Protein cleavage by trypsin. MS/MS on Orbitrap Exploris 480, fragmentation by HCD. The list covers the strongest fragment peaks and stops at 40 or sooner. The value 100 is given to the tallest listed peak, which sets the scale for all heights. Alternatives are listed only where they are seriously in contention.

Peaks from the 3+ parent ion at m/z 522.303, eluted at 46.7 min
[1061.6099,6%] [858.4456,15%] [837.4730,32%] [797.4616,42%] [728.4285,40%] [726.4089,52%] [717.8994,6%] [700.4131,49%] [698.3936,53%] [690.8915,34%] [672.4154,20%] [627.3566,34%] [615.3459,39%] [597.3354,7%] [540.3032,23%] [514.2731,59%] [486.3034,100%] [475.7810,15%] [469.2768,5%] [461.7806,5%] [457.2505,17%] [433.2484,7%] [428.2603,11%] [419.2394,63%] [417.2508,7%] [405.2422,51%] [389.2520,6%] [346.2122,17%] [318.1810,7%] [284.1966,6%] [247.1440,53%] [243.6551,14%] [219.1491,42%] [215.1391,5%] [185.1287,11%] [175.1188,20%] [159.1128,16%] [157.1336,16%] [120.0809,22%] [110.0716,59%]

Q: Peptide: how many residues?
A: Length: 13 residues.

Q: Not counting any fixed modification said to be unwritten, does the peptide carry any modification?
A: No, none to report.

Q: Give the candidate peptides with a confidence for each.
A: LAYRPVHLEPLTR (very high, 99%)

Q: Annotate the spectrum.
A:
175.1188  y1+
389.2520  y3+
486.3034  y4+
243.6551  y4++
615.3459  y5+
728.4285  y6+
433.2484  y7++
1061.6099  y9+
690.8915  y11++
726.4089  y12++
185.1287  b2+
700.4131  b6+
837.4730  b7+
419.2394  b7++
475.7810  b8++
540.3032  b9++
469.2768  y4-NH3+
597.3354  y5-H2O+
717.8994  y12-NH3++
157.1336  a2+
672.4154  a6+
215.1391  internal LT
110.0716  imm(H)